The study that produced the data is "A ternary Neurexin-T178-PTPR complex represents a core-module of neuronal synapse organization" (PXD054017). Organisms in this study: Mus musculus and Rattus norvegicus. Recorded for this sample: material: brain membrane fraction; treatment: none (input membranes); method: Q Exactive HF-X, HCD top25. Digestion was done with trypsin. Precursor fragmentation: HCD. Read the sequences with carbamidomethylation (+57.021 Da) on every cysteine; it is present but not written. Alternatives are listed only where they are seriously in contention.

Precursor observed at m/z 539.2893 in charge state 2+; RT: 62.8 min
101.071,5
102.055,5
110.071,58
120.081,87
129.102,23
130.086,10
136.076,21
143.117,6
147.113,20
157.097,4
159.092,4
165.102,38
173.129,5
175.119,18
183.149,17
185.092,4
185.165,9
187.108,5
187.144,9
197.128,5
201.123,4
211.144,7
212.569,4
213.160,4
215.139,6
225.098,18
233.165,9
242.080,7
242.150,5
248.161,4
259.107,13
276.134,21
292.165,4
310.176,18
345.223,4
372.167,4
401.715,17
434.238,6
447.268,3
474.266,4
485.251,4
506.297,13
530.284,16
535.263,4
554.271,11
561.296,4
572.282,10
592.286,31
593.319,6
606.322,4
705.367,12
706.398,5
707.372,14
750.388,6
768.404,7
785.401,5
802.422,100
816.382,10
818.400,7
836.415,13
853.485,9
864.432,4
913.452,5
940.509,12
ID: HSFLSPVYK
Certainty: 99%
Elemental formula: C52H76N12O13
Calculated monoisotopic mass: 1076.5655 Da
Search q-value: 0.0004
Neutral mass: 1076.564 Da
Peak annotations:
Imm-H	110.07
Imm-F	120.08
y1-H2O	129.10
y1-NH3	130.09
Imm-Y	136.08
y1	147.11
internal-SP-CO	157.10
internal-LS-CO	173.13
internal-SP	185.09
internal-PV	197.13
internal-LS	201.12
b2	225.10
y2-H2O	292.17
y2	310.18
b3	372.17
b4	485.25
y4	506.30
p-H2O 2+	530.28
b5-H2O	554.27
b5	572.28
b7-H2O	750.39
b7	768.40
y7	853.49
b8-H2O	913.45
y8	940.51